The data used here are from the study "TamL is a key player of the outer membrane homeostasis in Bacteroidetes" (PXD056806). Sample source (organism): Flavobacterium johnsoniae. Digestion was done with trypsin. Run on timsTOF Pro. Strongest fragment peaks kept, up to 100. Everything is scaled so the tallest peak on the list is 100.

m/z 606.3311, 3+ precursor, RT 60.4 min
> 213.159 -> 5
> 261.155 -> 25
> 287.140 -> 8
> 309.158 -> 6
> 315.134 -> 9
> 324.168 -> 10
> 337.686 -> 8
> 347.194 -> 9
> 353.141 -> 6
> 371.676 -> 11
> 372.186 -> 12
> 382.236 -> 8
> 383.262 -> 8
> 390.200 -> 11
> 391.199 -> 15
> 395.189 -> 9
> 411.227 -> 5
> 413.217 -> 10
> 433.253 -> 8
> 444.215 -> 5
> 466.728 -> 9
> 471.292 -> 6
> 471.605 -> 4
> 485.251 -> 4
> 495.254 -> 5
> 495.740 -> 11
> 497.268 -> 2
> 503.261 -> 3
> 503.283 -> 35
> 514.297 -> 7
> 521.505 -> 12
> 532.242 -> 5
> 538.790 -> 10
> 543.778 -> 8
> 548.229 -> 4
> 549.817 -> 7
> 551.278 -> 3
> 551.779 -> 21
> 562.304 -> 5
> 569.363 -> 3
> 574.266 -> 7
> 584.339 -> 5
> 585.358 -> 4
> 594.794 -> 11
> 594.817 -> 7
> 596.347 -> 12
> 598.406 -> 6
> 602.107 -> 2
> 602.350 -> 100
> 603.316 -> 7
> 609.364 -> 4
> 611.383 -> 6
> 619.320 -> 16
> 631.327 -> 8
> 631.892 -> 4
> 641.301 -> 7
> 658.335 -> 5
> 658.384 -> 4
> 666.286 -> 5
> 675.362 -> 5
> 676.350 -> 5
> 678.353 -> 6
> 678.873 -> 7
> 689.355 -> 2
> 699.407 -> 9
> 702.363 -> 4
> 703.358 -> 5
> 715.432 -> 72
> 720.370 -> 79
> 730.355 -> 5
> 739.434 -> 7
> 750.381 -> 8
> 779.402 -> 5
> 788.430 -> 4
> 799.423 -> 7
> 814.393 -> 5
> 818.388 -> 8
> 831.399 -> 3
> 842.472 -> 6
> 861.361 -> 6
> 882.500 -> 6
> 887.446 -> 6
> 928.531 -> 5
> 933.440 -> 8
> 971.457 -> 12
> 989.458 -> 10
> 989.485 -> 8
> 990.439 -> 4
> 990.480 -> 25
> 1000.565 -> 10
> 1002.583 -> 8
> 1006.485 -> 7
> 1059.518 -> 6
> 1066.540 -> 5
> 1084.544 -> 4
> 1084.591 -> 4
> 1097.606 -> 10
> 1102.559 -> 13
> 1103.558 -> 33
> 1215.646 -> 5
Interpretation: ETLM(ox)NIVREIVNELK (prob. 0.60); alternatively IIEESKQGESLVLENK picked at isotope +1 (prob. 0.15); alternatively other (prob. 0.25)
Precursor neutral mass: 1815.971 Da
Fragment matches for the first candidate:
503.283  y4
551.779  b9++
584.339  y5-H2O
602.350  y5
715.432  y6
779.402  b13++
1000.565  y8
1084.544  b9-H2O
1102.559  b9
1215.646  b10